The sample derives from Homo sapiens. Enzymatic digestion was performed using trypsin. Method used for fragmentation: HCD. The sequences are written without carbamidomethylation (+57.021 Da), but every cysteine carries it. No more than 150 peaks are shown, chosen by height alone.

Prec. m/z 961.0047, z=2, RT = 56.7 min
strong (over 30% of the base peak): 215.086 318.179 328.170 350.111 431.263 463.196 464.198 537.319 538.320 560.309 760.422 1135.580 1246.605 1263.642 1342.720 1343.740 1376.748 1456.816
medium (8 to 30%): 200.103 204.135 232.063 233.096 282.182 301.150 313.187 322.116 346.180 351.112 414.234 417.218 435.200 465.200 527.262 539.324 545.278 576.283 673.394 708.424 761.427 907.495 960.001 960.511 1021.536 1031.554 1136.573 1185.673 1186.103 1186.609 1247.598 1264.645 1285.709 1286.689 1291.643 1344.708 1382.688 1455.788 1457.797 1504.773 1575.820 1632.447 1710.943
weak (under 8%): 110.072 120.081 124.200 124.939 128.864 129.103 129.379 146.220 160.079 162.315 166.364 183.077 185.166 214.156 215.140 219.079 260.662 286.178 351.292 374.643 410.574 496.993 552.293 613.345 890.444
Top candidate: MTLAQIQNNFSLEINGK, very high, 99%
Chemical formula: C83H137N23O27S
Calculated monoisotopic mass: 1919.9775 Da
Precursor mass error: +9.0 ppm
Order taken from the database: M1-T2, G16-K17
Peak labels:
internal-NNFS	463.196
b3-18	328.170
y3	318.179
y11-17	1246.605
y5	560.309
internal-NNFS 13C	464.198
y7	760.422
y4	431.263
y11	1263.642
b2-18	215.086
y10	1135.580
b3	346.180
b5	545.278
y11 13C	1264.645
b2	233.096
y9	1021.536
y13	1504.773
y8	907.495
internal-AQ	200.103
b5-18	527.262
internal-NNFS 13C2	465.200
b4	417.218
y11-17 13C	1247.598
y4-17	414.234
y2	204.135
internal-LAQ	313.187
y6	673.394
y14	1575.820
y3-17	301.150
y7 13C	761.427
internal-TL	215.140
y1-18	129.103
internal-TLA	286.178
immonium F	120.081